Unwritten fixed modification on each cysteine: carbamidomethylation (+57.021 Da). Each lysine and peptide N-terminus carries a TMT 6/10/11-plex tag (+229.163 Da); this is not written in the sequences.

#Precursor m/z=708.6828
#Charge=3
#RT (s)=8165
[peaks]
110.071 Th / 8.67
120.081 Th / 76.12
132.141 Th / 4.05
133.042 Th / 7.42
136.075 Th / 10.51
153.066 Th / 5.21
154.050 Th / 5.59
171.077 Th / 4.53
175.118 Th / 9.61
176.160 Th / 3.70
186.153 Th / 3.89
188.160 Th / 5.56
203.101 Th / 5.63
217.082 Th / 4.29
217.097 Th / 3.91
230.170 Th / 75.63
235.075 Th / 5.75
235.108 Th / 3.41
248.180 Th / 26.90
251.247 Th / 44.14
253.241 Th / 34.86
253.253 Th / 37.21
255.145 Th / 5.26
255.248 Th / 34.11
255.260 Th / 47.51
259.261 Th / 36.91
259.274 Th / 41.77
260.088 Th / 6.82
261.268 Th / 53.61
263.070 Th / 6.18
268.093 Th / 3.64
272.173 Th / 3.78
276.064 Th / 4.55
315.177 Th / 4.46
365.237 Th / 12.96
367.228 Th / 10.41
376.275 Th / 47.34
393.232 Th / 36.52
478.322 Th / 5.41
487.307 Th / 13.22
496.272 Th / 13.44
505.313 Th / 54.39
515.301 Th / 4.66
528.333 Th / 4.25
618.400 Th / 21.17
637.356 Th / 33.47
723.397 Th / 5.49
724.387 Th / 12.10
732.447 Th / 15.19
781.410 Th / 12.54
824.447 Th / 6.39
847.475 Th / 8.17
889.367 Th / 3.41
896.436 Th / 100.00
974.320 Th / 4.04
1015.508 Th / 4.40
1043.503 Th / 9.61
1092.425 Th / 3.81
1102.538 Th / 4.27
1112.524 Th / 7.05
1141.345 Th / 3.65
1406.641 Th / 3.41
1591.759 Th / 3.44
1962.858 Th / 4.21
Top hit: YIMSGDFSM[+15.9949]DNLEK
Confidence: confident, 99%
Calculated monoisotopic mass: 2123.0321 Da
Explained intensity: 53%
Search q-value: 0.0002
Taxon: Mytilus galloprovincialis
Order taken from the database: I2-M3, S8-M9
Annotation: 896.436 b6, 120.081 immonium F, 230.170 intact tag, 505.313 y2, 376.275 y1, 393.232 b1, 637.356 b3, 618.400 y3, 732.447 y4, 487.307 y2-18, 365.237 a1, 781.410 b5, 724.387 b4, 136.075 immonium Y, 1043.503 b7, 847.475 y5, 1112.524 b8-18, 260.088 int SGD, 263.070 int M[+15.9949]D, 235.075 int SM[+15.9949], 478.322 a2, 1015.508 a7, 217.097 int FS-18, 235.108 int FS

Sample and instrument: Sample source (organism): Mytilus galloprovincialis. The sample: material: oocytes; multiplexed conditions: seawater control, DMSO 1.5 M, ethylene glycol 1.5 M, each cryoprotectant with flash freezing or monitored slow freezing; fraction: 5. Cleavage enzyme: trypsin. MS used: LTQ Orbitrap Elite.